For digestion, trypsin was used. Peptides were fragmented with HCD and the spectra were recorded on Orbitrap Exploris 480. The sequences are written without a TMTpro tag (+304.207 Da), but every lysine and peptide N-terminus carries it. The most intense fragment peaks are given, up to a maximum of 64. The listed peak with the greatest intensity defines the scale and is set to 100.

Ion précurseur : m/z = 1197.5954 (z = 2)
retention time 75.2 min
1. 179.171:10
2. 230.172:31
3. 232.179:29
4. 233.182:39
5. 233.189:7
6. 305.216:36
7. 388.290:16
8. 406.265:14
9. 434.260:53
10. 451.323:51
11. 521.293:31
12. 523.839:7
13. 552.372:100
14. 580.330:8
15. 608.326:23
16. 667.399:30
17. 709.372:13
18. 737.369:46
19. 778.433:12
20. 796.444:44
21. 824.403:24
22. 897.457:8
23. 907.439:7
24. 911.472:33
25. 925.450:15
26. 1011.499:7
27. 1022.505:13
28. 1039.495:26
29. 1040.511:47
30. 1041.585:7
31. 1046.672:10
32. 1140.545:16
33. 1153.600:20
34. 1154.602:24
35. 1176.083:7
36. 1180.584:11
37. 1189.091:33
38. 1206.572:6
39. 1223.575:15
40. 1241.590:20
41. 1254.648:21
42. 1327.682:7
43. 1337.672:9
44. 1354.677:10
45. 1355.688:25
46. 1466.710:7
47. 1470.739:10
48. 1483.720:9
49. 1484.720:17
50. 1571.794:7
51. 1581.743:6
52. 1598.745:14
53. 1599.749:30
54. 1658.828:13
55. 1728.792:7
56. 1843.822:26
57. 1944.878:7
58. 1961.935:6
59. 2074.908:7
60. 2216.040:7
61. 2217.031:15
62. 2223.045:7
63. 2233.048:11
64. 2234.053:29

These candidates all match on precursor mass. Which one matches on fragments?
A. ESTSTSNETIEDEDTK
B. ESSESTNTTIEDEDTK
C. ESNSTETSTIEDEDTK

ESSESTNTTIEDEDTK, candidate B. In terms of matched b and y ions, the counts are 18 for A, 21 for B and 15 for C.

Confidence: 99%
Fragment matches:
- tag ion, 305.216
- a1, 406.265
- b1, 434.260
- y1, 451.323
- b2, 521.293
- y2, 552.372
- a3, 580.330
- b3, 608.326
- y3, 667.399
- a4, 709.372
- b4, 737.369
- y4-H2O, 778.433
- y4, 796.444
- b5, 824.403
- a6, 897.457
- b6-H2O, 907.439
- y5, 911.472
- b6, 925.450
- a7, 1011.499
- y6-H2O, 1022.505
- b7, 1039.495
- y6, 1040.511
- b8, 1140.545
- y7, 1153.600
- y7 13C, 1154.602
- parent-NH3(2+), 1189.091
- b9-H2O, 1223.575
- b9, 1241.590
- y8, 1254.648
- b10, 1354.677
- y9, 1355.688
- b11, 1483.720
- b12, 1598.745